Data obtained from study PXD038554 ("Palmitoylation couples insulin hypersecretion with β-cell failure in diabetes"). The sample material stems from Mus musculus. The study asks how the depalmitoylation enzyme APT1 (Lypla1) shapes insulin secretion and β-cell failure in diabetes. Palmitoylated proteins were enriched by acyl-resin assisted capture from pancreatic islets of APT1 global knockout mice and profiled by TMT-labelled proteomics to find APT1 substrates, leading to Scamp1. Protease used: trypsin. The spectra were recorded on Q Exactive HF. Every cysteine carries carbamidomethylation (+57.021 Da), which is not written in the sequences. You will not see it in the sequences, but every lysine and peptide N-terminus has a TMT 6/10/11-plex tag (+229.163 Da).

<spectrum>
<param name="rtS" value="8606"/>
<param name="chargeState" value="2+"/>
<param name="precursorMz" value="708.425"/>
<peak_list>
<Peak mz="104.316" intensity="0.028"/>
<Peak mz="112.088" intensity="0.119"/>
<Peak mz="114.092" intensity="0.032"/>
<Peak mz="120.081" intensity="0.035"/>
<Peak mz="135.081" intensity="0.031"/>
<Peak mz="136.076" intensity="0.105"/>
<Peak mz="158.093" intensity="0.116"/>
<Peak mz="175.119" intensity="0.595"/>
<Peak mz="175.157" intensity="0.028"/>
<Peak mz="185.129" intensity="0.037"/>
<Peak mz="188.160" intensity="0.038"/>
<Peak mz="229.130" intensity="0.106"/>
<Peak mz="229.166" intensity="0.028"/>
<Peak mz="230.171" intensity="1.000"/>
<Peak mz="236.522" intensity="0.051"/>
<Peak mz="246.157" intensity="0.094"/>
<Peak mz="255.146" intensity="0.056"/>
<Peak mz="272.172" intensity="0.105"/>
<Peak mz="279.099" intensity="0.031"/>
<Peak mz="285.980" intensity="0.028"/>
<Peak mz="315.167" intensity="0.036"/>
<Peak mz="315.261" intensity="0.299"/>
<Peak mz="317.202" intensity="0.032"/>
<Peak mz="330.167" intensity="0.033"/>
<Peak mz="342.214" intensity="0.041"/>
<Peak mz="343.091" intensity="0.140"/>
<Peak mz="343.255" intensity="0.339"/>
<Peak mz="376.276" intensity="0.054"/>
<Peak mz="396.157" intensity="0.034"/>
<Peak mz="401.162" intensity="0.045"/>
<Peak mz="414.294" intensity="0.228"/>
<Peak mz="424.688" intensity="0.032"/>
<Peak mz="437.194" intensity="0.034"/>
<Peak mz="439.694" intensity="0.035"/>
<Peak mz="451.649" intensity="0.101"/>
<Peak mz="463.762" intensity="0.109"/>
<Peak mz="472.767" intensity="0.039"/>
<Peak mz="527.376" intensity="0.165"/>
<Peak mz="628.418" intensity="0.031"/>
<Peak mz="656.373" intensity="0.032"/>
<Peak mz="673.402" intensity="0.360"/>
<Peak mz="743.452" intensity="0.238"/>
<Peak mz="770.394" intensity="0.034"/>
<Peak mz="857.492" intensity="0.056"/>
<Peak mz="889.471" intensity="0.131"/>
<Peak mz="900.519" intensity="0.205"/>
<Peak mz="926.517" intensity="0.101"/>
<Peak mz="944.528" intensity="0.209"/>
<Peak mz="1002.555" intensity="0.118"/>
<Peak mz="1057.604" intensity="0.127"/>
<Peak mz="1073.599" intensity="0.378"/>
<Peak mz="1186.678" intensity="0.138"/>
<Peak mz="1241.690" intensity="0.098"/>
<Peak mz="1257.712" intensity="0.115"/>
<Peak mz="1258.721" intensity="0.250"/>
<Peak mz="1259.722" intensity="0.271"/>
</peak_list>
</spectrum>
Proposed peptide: IALTDNSLIAR
Conf.: confident, 99%
Competing matches: none
Molecular formula: C59[13C]4H111N16[15N]O19
Monoisotopic mass: 1414.8347 Da
Organism: Mus musculus
Neutral mass: 1414.835 Da
What each peak is:
m/z 175.119: y1
m/z 246.157: y2
m/z 673.402: y6
m/z 889.471: y8
m/z 1002.555: y9
m/z 1073.599: y10
m/z 343.255: b1
m/z 414.294: b2
m/z 527.376: b3
m/z 628.418: b4
m/z 743.452: b5
m/z 857.492: b6
m/z 944.528: b7
m/z 1057.604: b8
m/z 158.093: y1-NH3
m/z 229.130: y2-NH3
m/z 342.214: y3-NH3
m/z 656.373: y6-NH3
m/z 926.517: b7-H2O
m/z 315.261: a1
m/z 185.129: int. AL
m/z 315.167: int. NSL
m/z 330.167: int. LTD
m/z 112.088: Imm-R-NH3
m/z 230.171: tag ion